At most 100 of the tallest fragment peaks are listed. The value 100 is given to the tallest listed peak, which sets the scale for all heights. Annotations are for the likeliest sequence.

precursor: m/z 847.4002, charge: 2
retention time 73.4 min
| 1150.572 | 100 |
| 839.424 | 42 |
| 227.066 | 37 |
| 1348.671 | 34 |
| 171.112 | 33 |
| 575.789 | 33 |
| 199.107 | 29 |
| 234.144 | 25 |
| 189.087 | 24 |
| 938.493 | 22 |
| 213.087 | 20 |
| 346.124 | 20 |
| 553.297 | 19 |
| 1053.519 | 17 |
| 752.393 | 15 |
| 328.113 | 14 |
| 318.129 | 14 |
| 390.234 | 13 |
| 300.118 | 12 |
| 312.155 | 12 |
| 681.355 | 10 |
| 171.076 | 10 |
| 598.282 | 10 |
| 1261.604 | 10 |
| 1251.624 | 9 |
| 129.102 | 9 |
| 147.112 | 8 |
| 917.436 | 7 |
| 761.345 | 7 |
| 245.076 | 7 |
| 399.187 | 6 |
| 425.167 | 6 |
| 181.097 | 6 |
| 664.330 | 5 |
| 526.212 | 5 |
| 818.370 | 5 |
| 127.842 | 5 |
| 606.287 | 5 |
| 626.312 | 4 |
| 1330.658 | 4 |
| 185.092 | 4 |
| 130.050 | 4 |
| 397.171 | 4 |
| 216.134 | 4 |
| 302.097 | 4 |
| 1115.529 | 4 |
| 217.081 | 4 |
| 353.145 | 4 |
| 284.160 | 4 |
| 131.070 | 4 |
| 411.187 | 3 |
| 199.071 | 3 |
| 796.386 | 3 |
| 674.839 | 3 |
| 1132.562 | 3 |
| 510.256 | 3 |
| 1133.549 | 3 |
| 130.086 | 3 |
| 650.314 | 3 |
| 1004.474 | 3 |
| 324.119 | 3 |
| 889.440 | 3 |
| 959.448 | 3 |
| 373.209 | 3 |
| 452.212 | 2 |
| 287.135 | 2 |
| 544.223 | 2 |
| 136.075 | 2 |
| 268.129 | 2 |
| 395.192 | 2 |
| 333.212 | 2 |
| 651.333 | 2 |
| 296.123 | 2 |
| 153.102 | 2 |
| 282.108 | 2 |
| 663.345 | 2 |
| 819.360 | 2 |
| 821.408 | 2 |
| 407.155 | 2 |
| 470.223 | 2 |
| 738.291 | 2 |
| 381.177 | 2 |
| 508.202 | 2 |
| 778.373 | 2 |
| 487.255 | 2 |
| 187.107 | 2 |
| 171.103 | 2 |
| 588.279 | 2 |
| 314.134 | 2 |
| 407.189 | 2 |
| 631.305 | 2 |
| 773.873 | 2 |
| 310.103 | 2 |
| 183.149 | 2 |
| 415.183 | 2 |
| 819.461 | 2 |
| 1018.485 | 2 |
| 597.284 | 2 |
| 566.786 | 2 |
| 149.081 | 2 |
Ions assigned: y(1)-18 at 129.102, b(1) at 130.050, y(1)-17 at 130.086, imm. Y at 136.075, y(1) at 147.112, internal TP-28 at 171.112, internal TP-18 at 181.097, internal PD-28 at 185.092, internal VS at 187.107, internal TP at 199.107, internal PD at 213.087, y(2)-18 at 216.134, a(2) at 217.081, b(2)-18 at 227.066, y(2) at 234.144, b(2) at 245.076, internal SAQ at 287.135, internal DTP-18 at 296.123, internal PDV at 312.155, internal DTP at 314.134, a(3) at 318.129, b(3)-18 at 328.113, y(3) at 333.212, b(3) at 346.124, y(4)-17 at 373.209, y(4) at 390.234, internal PDVS at 399.187, internal YGVS at 407.189, internal PTPD at 411.187, internal DTPT at 415.183, b(4)-18 at 425.167, internal PDVSA at 470.223, internal PTPDV at 510.256, b(5)-18 at 526.212, b(5) at 544.223, y(5) at 553.297, y(11)-18^2+ at 566.786, y(11)^2+ at 575.789, internal PTPDVS at 597.284, internal PDVSAQ at 598.282, y(12)^2+ at 626.312, y(6)-18 at 663.345, y(6)-17 at 664.330, y(13)^2+ at 674.839, y(6) at 681.355, b(7)-18 at 738.291, y(7) at 752.393, y(15)-18^2+ at 773.873, y(8)-18 at 821.408, y(8) at 839.424, y(9) at 938.493, y(10) at 1053.519, y(11)-18 at 1132.562, y(11)-17 at 1133.549, y(11) at 1150.572, y(12) at 1251.624, y(13)-18 at 1330.658, y(13) at 1348.671
Plausible peptides:
#1 [Acetyl]-SDTPTPDVSAQYGVSK: secure
Modifications: acetylation on the N-terminus; Molecular formula: C72H112N18O29; Monoisotopic mass: 1692.7843 Da; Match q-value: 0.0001; From protein: Kinesin-like calmodulin-binding protein (MARPO_0012s0174, A0A1L7B568); Location: 2-17; Taxon: Marchantia polymorpha; Measured neutral mass: 1692.786 Da

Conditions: Derived from Marchantia polymorpha. Digestion enzyme: trypsin. The spectra come from Orbitrap Exploris 480, and fragmentation was by HCD.